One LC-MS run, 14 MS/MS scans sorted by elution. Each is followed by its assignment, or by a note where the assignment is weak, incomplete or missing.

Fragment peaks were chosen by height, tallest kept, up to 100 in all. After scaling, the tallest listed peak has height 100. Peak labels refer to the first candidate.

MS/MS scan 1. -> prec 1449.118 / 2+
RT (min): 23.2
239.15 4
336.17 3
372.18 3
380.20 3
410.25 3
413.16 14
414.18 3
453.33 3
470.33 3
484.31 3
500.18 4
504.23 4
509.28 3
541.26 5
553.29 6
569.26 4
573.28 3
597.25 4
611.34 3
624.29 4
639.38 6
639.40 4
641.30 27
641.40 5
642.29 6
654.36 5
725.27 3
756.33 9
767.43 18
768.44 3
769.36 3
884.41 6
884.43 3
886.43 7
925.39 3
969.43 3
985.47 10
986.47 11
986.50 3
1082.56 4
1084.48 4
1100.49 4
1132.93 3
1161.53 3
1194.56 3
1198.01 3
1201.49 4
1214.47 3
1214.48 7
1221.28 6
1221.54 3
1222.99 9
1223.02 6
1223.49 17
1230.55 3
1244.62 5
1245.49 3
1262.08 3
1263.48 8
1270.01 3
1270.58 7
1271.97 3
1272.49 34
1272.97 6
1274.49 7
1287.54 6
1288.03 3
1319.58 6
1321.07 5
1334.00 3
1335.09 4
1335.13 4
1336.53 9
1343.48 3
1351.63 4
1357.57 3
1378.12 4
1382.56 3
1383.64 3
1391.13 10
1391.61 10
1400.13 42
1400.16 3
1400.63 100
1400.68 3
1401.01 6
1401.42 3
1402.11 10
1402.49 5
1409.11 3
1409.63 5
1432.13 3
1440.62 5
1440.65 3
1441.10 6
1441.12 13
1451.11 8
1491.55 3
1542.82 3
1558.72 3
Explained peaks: 504.23 y4, 641.30 y5, 756.33 y6, 884.41 y7, 985.47 y8, 1100.49 y9, 1271.97 y21(2+), 767.43 b7, 372.18 y3-H2O, 1214.47 y20-H2O(2+), 1222.99 y21-H3PO4(2+), 1263.48 y21-NH3(2+), 1245.49 b21-H2O(2+), 1400.13 prec-H3PO4(2+), 1440.62 prec-NH3(2+), 380.20 HNK internal, 413.16 PGEE internal, 1223.49 y21-H3PO4(2+) iso1, 1400.63 prec-H3PO4(2+) iso1, 1441.12 prec-NH3(2+) iso1
Rank 1: LLKPGEEPSEYT(ph)DEEDTKDHNKQD (about even) or LLKPGEEPS(ph)EYTDEEDTKDHNKQD (about even)
The site of the modification is ambiguous.
Precursor neutral mass: 2896.221 Da

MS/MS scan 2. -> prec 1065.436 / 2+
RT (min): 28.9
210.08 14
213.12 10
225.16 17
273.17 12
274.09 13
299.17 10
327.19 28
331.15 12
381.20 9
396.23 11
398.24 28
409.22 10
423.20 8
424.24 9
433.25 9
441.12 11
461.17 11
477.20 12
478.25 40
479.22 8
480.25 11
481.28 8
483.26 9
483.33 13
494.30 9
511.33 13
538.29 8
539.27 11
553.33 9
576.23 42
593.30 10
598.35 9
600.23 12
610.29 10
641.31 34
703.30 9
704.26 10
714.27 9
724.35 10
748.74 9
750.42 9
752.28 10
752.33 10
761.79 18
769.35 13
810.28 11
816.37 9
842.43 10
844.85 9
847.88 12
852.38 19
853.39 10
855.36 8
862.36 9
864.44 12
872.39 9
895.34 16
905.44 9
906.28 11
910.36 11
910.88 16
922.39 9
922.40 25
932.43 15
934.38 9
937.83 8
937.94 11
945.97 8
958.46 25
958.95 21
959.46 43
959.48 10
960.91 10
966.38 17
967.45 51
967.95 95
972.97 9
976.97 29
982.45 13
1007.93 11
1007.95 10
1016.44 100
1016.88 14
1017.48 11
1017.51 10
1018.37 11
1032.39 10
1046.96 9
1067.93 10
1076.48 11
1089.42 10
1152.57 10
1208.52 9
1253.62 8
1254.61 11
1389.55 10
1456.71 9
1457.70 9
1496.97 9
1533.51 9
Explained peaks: 576.23 y4, 906.28 y6, 810.28 y13(2+), 398.24 b4, 511.33 b5, 598.35 b6, 842.43 b8, 381.20 y3-H3PO4, 461.17 y3-H2O, 478.25 y4-H3PO4, 641.31 y5-H3PO4, 895.34 y7-H3PO4, 1032.39 y8-H3PO4, 1089.42 y9-H3PO4, 910.36 y16-H3PO4(2+), 494.30 b5-NH3, 483.33 a5, 1016.44 prec-H3PO4(2+)
Rank 1: LVNALSEDTGHSS(ph)YPS(ph)HR (more likely than not) or LVNALSEDTGHS(ph)SYPS(ph)HR (less likely)
The site of the modification is ambiguous.
Precursor neutral mass: 2128.857 Da

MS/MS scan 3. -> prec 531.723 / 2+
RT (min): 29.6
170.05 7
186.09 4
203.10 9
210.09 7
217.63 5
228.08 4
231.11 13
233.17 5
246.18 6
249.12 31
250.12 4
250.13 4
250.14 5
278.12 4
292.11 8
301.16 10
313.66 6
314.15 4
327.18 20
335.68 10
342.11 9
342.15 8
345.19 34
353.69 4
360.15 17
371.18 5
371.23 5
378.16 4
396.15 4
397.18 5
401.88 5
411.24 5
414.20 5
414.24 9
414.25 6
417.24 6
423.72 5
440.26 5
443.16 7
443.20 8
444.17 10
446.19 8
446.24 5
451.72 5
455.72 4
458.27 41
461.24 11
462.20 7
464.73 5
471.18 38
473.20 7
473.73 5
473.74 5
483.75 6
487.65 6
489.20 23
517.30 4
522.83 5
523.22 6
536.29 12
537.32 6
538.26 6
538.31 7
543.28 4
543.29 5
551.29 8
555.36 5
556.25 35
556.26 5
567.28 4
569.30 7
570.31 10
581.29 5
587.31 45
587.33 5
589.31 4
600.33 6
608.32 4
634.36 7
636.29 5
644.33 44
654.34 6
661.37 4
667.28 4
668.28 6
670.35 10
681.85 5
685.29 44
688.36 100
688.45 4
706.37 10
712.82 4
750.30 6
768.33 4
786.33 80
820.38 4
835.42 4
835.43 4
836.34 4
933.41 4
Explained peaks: 342.11 y2, 443.16 y3, 556.25 y4, 685.29 y5, 786.33 y6, 933.41 y7, 378.16 b3, 345.19 y3-H3PO4, 458.27 y4-H3PO4, 587.31 y5-H3PO4, 667.28 y5-H2O, 688.36 y6-H3PO4, 768.33 y6-H2O, 835.43 y7-H3PO4, 360.15 b3-H2O, 489.20 b4-H2O, 249.12 a2, 523.22 prec-NH3(2+)
Rank 1: EFTEITS(ph)R (highly likely) or EFTEIT(ph)SR (less likely)
The site of the modification is ambiguous.
Matched intensity: 46%
Precursor neutral mass: 1061.431 Da

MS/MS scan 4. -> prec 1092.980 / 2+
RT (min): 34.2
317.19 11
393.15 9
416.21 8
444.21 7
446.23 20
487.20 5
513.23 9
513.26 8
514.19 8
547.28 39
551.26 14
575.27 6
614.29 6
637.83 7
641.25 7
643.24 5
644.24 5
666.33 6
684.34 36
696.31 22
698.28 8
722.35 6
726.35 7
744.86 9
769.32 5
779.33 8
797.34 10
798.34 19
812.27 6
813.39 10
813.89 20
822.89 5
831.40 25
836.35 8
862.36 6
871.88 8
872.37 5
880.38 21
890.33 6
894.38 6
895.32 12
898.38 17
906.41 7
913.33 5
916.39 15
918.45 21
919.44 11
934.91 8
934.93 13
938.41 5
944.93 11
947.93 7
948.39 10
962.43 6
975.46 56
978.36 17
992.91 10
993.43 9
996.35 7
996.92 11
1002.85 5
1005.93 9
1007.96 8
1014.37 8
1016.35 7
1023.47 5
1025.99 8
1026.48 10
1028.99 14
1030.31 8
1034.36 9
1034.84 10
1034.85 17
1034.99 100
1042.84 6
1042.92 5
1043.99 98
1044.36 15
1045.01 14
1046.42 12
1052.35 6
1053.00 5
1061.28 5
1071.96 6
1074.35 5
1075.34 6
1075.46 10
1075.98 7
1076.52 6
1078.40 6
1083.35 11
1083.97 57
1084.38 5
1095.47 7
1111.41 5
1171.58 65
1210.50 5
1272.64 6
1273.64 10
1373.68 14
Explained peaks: 317.19 y3, 446.23 y4, 547.28 y5, 684.34 y6, 831.40 y7, 918.45 y8, 975.46 y9, 1171.58 y11, 1272.64 y12, 1373.68 y13, 992.91 y20(2+), 444.21 b5, 812.27 b9, 913.33 b10, 1014.37 b11, 1210.50 b13, 1005.93 b21(2+), 666.33 y6-H2O, 813.39 y7-H2O, 862.36 y17-H2O(2+), 513.23 b6-H3PO4, 895.32 b10-H2O, 916.39 b11-H3PO4, 996.35 b11-H2O, 996.92 b21-H2O(2+), 416.21 a5, 1043.99 prec-H3PO4(2+), 1083.97 prec-H2O(2+)
Rank 1: SLGGES(ph)SGGTTPVGSFHTEAAR (about even) or SLGGESS(ph)GGTTPVGSFHTEAAR (less likely)
The site of the modification is ambiguous.
Precursor neutral mass: 2183.945 Da

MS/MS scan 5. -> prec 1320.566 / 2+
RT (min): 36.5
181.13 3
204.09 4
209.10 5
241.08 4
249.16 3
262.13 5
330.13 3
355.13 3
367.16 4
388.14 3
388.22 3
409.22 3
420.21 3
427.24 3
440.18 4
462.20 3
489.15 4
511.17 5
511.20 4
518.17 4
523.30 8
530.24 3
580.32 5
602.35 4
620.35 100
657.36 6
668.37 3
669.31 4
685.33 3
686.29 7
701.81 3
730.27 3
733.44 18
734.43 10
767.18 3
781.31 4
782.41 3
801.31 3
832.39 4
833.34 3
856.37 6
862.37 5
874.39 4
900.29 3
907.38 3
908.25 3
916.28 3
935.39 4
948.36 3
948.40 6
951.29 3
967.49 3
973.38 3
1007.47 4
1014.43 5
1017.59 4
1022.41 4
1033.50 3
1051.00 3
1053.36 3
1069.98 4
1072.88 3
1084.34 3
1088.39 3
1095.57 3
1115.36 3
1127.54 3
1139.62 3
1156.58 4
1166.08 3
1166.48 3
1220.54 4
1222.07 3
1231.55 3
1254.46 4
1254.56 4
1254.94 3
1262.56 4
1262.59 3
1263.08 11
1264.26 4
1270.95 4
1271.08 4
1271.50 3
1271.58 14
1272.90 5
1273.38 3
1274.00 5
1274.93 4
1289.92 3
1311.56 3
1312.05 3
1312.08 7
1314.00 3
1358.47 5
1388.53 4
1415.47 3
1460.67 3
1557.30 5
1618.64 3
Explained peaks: 523.30 y5, 620.35 y6, 733.44 y7, 1139.62 y11, 209.10 b2, 530.24 b5, 1115.36 b10, 409.22 y4-NH3, 262.13 b3-H2O, 686.29 b7-H3PO4, 801.31 b8-H3PO4, 1271.58 prec-H3PO4(2+), 1311.56 prec-H2O(2+), 1312.05 prec-NH3(2+)
Rank 1: HAASYSS(ph)DSENQGSYSGVIPPPPGR (about even) or HAASYS(ph)SDSENQGSYSGVIPPPPGR (less likely) or HAASYSSDS(ph)ENQGSYSGVIPPPPGR (less likely) or HAASYSSDSENQGS(ph)YSGVIPPPPGR (less likely)
The site of the modification is ambiguous.
Precursor neutral mass: 2639.117 Da

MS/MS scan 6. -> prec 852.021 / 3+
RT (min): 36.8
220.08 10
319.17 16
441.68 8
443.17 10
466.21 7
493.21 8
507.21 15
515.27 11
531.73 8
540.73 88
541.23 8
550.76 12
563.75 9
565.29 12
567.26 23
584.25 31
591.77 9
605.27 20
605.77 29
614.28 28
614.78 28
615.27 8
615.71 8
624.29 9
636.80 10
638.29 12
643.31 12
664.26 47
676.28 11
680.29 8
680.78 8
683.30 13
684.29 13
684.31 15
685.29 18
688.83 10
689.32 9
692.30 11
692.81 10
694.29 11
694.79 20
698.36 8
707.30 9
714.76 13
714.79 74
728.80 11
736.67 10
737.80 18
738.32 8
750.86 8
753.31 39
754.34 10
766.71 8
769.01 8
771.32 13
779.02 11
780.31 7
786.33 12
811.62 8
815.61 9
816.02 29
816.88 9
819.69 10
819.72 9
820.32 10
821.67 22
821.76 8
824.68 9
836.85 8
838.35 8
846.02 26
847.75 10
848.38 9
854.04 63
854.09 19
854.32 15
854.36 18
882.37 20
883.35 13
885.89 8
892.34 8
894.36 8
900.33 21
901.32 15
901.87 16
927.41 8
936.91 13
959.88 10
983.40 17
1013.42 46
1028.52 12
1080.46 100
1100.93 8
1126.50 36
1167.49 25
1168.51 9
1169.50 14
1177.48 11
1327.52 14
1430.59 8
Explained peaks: 319.17 y3, 466.21 y4, 567.26 y5, 638.29 y6, 753.31 y7, 882.37 y8, 441.68 y8(2+), 983.40 y9, 1080.46 y10, 540.73 y10(2+), 1167.49 y11, 584.25 y11(2+), 1327.52 y12, 664.26 y12(2+), 714.79 y13(2+), 771.32 y14(2+), 1177.48 y21(2+), 900.33 b8, 1013.42 b9, 507.21 b9(2+), 1126.50 b10, 563.75 b10(2+), 614.28 b11(2+), 694.29 b12(2+), 737.80 b13(2+), 786.33 b14(2+), 836.85 b15(2+), 689.32 y7-CH4SO, 531.73 y10-H2O(2+), 1028.52 b10-H3PO4, 565.29 b11-H3PO4(2+), 605.27 b11-H2O(2+), 605.77 b11-NH3(2+), 685.29 b12-H2O(2+), 688.83 b13-H3PO4(2+), 728.80 b13-H2O(2+), 846.02 prec-H2O(3+), 614.78 b11(2+) iso1
Rank 1: SLSKS(ph)DSDLLTC(cam)SPTEDATM(ox)GSR (less likely) or SLS(ph)KSDSDLLTC(cam)SPTEDATM(ox)GSR (less likely) or S(ph)LSKSDSDLLTC(cam)SPTEDATM(ox)GSR (less likely) or SLSKSDS(ph)DLLTC(cam)SPTEDATM(ox)GSR (less likely)
The site of the modification is ambiguous.
Precursor neutral mass: 2553.041 Da

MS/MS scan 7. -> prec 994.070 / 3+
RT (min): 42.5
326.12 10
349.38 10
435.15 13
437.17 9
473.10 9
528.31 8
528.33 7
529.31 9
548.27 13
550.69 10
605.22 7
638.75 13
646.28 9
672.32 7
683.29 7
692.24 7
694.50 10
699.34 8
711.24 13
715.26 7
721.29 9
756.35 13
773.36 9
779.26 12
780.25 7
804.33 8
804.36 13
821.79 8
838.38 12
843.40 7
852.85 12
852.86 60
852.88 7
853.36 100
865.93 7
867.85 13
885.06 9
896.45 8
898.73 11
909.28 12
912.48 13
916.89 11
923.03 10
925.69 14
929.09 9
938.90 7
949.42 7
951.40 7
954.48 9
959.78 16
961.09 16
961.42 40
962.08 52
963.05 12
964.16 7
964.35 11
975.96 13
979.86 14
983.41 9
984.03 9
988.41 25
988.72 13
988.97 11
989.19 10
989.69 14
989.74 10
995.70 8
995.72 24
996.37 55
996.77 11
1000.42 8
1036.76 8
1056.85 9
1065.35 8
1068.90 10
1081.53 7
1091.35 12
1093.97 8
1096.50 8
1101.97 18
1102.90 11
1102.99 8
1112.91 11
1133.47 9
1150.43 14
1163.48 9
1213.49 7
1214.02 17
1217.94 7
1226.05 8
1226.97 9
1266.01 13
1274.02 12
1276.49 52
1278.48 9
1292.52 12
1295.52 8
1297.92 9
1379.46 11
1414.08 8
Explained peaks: 528.31 y5, 672.32 y12(2+), 804.33 y14(2+), 852.86 y15(2+), 916.89 y16(2+), 435.15 b4, 692.24 b6, 779.26 b7, 1276.49 b12, 1000.42 y18-H2O(2+), 961.42 prec-H3PO4(3+), 988.41 prec-NH3(3+), 853.36 y15(2+) iso1
Rank 1: M(ox)AESPC(cam)SPSGQQPPS(ph)PPS(ph)PDELPANVK (highly likely)
Matched intensity: 26%
Precursor neutral mass: 2979.188 Da

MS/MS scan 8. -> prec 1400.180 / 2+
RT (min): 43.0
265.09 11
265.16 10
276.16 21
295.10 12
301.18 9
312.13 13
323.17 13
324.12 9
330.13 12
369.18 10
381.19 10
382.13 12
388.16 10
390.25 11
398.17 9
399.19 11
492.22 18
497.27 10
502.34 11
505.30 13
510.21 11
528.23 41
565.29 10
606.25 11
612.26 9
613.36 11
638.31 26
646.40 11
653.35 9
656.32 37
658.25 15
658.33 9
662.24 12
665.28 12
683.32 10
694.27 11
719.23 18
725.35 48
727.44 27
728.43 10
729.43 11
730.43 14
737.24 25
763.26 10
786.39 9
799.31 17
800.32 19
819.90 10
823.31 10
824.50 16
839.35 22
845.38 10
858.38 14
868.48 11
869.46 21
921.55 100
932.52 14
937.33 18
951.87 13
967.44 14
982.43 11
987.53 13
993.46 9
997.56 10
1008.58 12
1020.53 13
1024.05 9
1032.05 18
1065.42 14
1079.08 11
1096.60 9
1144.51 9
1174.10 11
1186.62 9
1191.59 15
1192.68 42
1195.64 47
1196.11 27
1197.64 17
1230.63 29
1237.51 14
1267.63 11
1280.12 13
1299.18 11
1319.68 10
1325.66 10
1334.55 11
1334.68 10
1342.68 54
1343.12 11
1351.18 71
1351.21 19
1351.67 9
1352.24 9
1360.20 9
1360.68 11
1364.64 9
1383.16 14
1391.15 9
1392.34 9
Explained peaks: 276.16 y2, 502.34 y4, 727.44 y6, 824.50 y7, 921.55 y8, 1008.58 y9, 1192.68 y11, 1032.05 y20(2+), 1096.60 y21(2+), 1195.64 y23(2+), 737.24 b6, 937.33 b8, 1065.42 b9, 613.36 y5-NH3, 987.53 y19-H2O(2+), 1186.62 y23-H2O(2+), 312.13 b3-H3PO4, 719.23 b6-H2O, 839.35 b8-H3PO4, 967.44 b9-H3PO4, 1351.18 prec-H3PO4(2+), 323.17 PPQ internal, 369.18 PSSP internal, 399.19 PTEA internal, 528.23 PTEAE internal, 646.40 PPPQLL internal, 656.32 PTEAEK internal
Rank 1: NQS(ph)PTEAEKPASSSLPSSPPPQLLTR (highly likely)
Matched intensity: 40%
Precursor neutral mass: 2798.345 Da

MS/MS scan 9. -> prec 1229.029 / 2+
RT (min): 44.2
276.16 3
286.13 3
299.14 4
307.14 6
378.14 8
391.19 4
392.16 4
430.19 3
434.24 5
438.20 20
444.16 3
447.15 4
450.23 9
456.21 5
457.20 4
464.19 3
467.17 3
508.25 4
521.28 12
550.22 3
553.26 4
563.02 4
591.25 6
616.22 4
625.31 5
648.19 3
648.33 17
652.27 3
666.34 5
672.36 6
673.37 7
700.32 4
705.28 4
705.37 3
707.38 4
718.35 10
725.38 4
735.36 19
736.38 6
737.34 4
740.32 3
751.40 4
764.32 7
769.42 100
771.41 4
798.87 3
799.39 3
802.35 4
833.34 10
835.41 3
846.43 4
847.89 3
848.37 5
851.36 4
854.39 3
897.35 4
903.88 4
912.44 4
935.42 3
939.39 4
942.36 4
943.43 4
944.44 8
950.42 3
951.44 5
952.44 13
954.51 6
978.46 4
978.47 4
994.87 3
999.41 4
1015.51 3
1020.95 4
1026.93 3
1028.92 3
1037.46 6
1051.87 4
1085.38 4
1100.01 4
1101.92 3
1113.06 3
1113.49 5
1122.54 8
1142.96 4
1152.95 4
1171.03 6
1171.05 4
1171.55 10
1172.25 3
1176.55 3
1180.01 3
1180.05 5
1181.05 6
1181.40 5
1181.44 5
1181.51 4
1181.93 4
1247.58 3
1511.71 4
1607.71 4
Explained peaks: 276.16 y2, 672.36 y6, 769.42 y7, 950.42 y8, 952.44 y17(2+), 764.32 b7, 851.36 b8, 751.40 y7-H2O, 943.43 y17-H2O(2+), 1026.93 y18-H2O(2+), 1037.46 y19-H3PO4(2+), 456.21 b5-H3PO4, 553.26 b6-H3PO4, 666.34 b7-H3PO4, 833.34 b8-H2O, 1180.05 prec-H3PO4(2+), 378.14 S(ph)PI internal
Rank 1: DVATS(ph)PISPTENNTT(ph)PPDALTR (more likely than not) or DVAT(ph)SPISPTENNTT(ph)PPDALTR (less likely)
The site of the modification is ambiguous.
Precursor neutral mass: 2456.043 Da

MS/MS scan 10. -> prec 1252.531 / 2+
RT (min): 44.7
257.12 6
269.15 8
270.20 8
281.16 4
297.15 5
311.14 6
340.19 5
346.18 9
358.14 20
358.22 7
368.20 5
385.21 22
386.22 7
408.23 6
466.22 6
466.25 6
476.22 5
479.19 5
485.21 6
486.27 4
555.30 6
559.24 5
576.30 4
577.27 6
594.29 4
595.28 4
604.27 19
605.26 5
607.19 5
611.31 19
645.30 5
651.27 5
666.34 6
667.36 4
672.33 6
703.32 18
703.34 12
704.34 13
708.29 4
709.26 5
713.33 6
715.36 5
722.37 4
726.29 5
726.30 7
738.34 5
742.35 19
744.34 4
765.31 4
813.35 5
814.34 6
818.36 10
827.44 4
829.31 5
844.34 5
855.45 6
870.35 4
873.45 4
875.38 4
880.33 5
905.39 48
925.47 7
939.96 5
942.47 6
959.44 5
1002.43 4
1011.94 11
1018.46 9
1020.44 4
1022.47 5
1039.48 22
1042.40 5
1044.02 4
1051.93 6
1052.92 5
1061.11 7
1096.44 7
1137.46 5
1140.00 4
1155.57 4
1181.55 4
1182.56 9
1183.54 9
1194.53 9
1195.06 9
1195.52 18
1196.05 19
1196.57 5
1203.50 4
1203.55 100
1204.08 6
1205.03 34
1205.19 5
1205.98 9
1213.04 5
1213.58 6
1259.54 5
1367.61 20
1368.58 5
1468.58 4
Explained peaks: 346.18 y3, 604.27 y5, 703.34 y6, 818.36 y7, 905.39 y8, 1018.46 y9, 1181.55 y10, 1367.61 y12, 611.31 b6, 742.35 b7, 855.45 b8, 1137.46 b10, 1051.93 y18-NH3(2+), 297.15 b3-NH3, 368.20 b4-NH3, 594.29 b6-NH3, 1039.48 b10-H3PO4, 1468.58 b13-H2O, 1203.55 prec-H3PO4(2+), 257.12 ANA internal, 358.14 PEM internal
Rank 1: KANAPEMLS(ph)DGEYISDVEEGNR (almost certain)
Matched intensity: 40%
Precursor neutral mass: 2503.047 Da

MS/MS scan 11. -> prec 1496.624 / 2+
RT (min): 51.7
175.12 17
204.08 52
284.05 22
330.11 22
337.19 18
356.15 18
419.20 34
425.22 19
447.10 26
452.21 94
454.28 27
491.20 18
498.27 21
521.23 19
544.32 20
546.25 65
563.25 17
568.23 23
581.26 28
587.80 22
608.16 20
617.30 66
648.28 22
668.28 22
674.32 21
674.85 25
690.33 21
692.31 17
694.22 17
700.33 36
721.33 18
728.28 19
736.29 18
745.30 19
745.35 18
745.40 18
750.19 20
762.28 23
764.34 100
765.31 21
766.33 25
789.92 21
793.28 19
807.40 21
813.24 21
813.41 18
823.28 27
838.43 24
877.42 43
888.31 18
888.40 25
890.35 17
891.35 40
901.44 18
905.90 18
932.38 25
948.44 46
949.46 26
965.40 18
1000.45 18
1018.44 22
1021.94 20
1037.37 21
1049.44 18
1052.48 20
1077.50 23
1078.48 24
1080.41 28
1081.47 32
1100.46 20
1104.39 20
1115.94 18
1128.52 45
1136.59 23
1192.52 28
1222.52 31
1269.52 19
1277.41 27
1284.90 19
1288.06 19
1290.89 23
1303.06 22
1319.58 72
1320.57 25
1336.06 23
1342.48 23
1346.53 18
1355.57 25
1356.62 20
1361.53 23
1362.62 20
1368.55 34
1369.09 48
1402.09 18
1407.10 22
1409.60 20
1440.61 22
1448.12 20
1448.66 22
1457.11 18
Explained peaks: 175.12 y1, 546.25 y4, 617.30 y5, 764.34 y6, 877.42 y7, 948.44 y8, 1077.50 y9, 1192.52 y10, 1355.57 y11, 1080.41 b10, 700.33 y6-CH4SO, 813.41 y7-CH4SO, 1128.52 y10-CH4SO, 1362.62 y12-CH4SO, 1409.60 y12-NH3, 1081.47 b11-H3PO4
Rank 1: QEPLGS(ph)DSEGVNC(cam)LAYDEAIM(ox)AQQDR (about even) or QEPLGSDS(ph)EGVNC(cam)LAYDEAIM(ox)AQQDR (less likely)
The site of the modification is ambiguous.
Precursor neutral mass: 2991.233 Da

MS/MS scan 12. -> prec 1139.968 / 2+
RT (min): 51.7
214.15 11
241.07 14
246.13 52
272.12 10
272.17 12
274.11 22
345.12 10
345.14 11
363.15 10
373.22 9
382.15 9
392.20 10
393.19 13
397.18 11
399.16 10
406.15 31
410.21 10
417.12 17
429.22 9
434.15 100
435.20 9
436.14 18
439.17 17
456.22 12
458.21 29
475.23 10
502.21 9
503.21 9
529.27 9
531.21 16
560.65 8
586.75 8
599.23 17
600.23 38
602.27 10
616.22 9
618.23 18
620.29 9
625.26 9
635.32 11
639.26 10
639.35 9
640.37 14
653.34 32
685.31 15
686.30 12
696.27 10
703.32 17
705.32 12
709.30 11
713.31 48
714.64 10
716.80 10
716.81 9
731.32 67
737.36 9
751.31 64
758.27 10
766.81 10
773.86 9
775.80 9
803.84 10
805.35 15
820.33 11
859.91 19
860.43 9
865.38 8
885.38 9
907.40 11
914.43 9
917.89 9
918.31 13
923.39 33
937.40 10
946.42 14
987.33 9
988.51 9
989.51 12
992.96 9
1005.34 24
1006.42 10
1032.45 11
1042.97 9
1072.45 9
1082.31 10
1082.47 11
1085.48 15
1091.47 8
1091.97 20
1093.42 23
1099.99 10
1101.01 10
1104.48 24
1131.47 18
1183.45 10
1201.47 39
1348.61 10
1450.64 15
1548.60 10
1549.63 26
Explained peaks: 272.17 y2, 439.17 y3, 751.31 y6, 918.31 y7, 1005.34 y8, 1201.47 y10, 1548.60 y13, 923.39 y16(2+), 434.15 b3, 618.23 b5, 731.32 b6, 653.34 y6-H3PO4, 820.33 y7-H3PO4, 987.33 y8-H2O, 1183.45 y10-H2O, 1450.64 y13-H3PO4, 600.23 b5-H2O, 713.31 b6-H2O, 246.13 a2, 406.15 a3, 703.32 a6
Rank 1: C(cam)IC(cam)PSLPYSPVSS(ph)PQSS(ph)PR (highly likely)
Matched intensity: 41%
Precursor neutral mass: 2277.921 Da

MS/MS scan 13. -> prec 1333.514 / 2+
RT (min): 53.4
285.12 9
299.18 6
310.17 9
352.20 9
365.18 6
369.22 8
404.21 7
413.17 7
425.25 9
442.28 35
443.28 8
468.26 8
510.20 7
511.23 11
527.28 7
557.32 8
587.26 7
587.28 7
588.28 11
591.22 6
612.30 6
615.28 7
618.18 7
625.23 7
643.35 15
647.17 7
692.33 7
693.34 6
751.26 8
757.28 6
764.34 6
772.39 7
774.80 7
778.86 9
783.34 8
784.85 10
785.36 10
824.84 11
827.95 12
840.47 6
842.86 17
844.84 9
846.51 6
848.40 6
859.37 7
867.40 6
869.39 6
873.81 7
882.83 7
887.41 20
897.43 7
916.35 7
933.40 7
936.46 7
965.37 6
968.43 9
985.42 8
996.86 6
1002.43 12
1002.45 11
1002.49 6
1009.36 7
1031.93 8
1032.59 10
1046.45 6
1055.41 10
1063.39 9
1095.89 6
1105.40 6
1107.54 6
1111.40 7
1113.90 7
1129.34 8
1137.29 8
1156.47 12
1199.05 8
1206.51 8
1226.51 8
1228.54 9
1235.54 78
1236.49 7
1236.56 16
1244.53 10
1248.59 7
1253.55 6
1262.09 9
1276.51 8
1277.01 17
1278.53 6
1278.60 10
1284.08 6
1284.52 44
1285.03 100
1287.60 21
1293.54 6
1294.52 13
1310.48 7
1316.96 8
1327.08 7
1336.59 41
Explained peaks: 442.28 y4, 643.35 y6, 772.39 y7, 887.41 y8, 1002.45 y9, 882.83 y14(2+), 587.28 b5, 425.25 y4-NH3, 985.42 y9-NH3, 873.81 y14-H2O(2+), 1055.41 y18-H3PO4(2+), 1095.89 y18-NH3(2+), 1284.52 prec-H3PO4(2+), 1285.03 prec-H3PO4(2+) iso1
Rank 1: (pyro)-QFSIQAEDERES(ph)T(ph)DDESNPLGR (more likely than not) or (pyro)-QFS(ph)IQAEDERES(ph)TDDESNPLGR (less likely) or (pyro)-QFS(ph)IQAEDEREST(ph)DDESNPLGR (less likely)
The site of the modification is ambiguous.
Precursor neutral mass: 2665.013 Da

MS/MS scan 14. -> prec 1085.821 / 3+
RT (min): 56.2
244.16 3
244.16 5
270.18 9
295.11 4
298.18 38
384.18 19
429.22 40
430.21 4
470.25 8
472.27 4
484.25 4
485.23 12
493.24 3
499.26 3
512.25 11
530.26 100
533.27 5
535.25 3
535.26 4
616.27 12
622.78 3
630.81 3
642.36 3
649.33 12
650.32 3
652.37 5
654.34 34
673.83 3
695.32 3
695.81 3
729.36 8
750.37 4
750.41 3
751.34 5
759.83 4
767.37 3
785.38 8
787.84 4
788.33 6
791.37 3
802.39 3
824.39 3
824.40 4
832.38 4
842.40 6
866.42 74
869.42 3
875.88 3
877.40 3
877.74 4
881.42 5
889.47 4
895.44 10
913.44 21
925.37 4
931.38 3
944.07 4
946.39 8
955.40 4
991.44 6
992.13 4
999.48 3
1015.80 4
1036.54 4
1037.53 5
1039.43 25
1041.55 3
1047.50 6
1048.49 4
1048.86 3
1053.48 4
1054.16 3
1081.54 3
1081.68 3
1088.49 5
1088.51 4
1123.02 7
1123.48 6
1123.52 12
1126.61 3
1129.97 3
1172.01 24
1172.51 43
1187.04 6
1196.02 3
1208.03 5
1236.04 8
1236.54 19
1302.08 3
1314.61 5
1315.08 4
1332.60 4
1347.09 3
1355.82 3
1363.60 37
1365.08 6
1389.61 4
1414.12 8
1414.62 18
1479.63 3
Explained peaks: 244.16 y2, 470.25 y4, 654.34 y6, 866.42 y8, 1036.54 y10, 787.84 y15(2+), 1039.43 y20(2+), 1123.48 y22(2+), 1172.01 y23(2+), 1236.04 y25(2+), 1315.08 y27(2+), 1363.60 y28(2+), 1414.12 y29(2+), 1479.63 y30(2+), 298.18 b3, 429.22 b4, 530.26 b5, 785.38 b8, 842.40 b9, 913.44 b10, 1123.02 y23-H3PO4(2+), 1187.04 y25-H3PO4(2+), 1314.61 y28-H3PO4(2+), 512.25 b5-H2O, 767.37 b8-H2O, 824.40 b9-H2O, 895.44 b10-H2O, 270.18 a3, 384.18 PGTGA internal, 535.25 PPAPGD internal, 1037.53 y10 iso1, 1123.52 y23-H3PO4(2+) iso1, 1172.51 y23(2+) iso1, 1236.54 y25(2+) iso1, 1414.62 y29(2+) iso1
Rank 1: (ac)-AALMTPGTGAPPAPGDFSGEGS(ph)QGLPDPSPEPK (more likely than not) or (ac)-AALMTPGTGAPPAPGDFS(ph)GEGSQGLPDPSPEPK (less likely)
The site of the modification is ambiguous.
Precursor neutral mass: 3254.441 Da

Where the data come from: Species of origin: Homo sapiens. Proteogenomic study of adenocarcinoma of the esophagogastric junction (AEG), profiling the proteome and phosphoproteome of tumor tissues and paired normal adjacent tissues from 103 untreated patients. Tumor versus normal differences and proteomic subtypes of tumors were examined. For digestion, trypsin was used. Spectra were acquired on autoflex.